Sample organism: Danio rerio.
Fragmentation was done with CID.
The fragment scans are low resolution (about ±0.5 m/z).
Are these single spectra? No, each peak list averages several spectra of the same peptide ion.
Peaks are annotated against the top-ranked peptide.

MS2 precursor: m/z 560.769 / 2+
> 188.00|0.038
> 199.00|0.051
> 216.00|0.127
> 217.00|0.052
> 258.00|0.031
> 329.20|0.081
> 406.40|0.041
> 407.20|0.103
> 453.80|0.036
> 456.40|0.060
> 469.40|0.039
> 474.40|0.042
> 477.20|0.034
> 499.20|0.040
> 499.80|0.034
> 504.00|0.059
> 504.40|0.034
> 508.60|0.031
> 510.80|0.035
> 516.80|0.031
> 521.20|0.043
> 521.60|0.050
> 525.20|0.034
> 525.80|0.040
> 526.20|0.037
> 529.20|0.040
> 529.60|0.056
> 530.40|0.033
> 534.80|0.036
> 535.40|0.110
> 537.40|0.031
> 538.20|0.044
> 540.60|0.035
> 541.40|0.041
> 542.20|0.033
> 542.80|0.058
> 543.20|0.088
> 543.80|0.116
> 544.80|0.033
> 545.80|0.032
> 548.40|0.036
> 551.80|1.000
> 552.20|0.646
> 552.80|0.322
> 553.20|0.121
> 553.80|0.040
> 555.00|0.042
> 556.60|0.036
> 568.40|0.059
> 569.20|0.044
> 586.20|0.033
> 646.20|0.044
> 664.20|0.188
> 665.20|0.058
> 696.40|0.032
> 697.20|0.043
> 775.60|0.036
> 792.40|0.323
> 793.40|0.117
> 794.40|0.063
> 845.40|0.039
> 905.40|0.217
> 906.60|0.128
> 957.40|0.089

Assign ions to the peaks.
407.20: y(3) | 535.40: y(4) | 664.20: y(5) | 792.40: y(6) | 905.40: y(7) | 216.00: b(2) | 329.20: b(3) | 586.20: b(5) | 845.40: b(7) | 646.20: y(5)-H2O | 199.00: b(2)-NH3 | 696.40: b(6)-H2O | 957.40: b(8)-NH3 | 551.80: parent-H2O^2+ | 665.20: y(5) 13C | 793.40: y(6) 13C | 906.60: y(7) 13C

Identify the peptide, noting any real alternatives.
NTLQEQMEK
Est. probability: 99%